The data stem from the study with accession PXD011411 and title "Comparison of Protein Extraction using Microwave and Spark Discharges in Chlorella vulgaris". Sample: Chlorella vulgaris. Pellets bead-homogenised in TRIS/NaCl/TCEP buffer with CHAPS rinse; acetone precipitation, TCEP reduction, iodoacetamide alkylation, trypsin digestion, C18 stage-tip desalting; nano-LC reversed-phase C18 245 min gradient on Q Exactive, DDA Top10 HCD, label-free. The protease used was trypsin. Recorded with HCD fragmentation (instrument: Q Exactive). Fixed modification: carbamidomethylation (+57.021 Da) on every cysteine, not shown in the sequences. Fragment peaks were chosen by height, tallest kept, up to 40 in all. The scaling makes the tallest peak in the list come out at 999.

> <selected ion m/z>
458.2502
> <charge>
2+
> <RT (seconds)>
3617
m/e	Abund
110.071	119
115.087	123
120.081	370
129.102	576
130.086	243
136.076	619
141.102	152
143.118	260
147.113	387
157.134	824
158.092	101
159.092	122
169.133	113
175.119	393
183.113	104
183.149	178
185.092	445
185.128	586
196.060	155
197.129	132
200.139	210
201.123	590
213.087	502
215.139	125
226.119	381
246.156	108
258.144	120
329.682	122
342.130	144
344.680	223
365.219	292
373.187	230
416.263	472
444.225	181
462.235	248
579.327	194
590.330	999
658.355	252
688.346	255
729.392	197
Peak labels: 147.113: y1 +K, 365.219: y3 +FA, 590.330: y5 +PQ, 213.087: b2 +DP, 129.102: y1-H2O, 130.086: y1-NH3, 200.139: y2-H2O, 201.123: y2-NH3, 185.092: a2, 373.187: internal PQF, 444.225: internal PQFA, 120.081: Imm-F
Peptide call: DPIPQFAK (confidence 95%)
Modified residues: none | Formula: C43H66N10O12 | Error: -0.3 ppm | Backbone bonds with an ion: 4 of 7 | Source protein: Pyruvate dehydrogenase E1 component subunit alpha (D9Q98_009489, A0A9D4TFC1) | Organism: Chlorella vulgaris